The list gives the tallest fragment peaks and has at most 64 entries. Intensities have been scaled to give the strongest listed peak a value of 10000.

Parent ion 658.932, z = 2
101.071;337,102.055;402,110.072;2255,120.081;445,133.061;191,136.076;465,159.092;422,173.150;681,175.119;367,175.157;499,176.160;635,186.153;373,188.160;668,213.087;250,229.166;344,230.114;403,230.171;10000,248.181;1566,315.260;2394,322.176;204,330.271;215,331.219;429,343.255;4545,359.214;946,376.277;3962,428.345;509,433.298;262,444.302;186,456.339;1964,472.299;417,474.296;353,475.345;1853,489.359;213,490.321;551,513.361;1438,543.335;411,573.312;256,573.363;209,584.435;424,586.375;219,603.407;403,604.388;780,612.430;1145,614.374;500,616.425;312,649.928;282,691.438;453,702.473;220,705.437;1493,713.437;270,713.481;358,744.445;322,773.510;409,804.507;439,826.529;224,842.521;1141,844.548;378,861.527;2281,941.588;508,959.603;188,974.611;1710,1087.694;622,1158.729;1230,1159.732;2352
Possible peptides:
  (tmt)-LIGVTEVK(tmt) [confident, 99%]
Chemical formula: C55[13C]8H111N11[15N]2O16 | Bond coverage: 7 of 7 | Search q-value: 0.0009 | Protein match: 1-acylglycerol-3-phosphate O-acyltransferase 3 (AGPAT3, I3J9G4) | Species: Oreochromis niloticus
Assignments: 102.055 immonium E; 230.171 cleaved tag; 315.260 a1; 343.255 b1; 376.277 y1; 428.345 a2; 456.339 b2; 475.345 y2; 513.361 b3; 584.435 a4; 586.375 y3-18; 604.388 y3; 612.430 b4; 649.928 p-18^2; 705.437 y4; 713.481 b5; 804.507 y5; 842.521 b6; 861.527 y6; 941.588 b7; 974.611 y7

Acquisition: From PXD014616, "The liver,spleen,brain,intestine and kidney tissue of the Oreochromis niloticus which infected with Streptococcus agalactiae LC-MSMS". The sample was prepared from Oreochromis niloticus niloticus. Digestion: trypsin. Mass spectrometer: Q Exactive. Fragmentation method: HCD.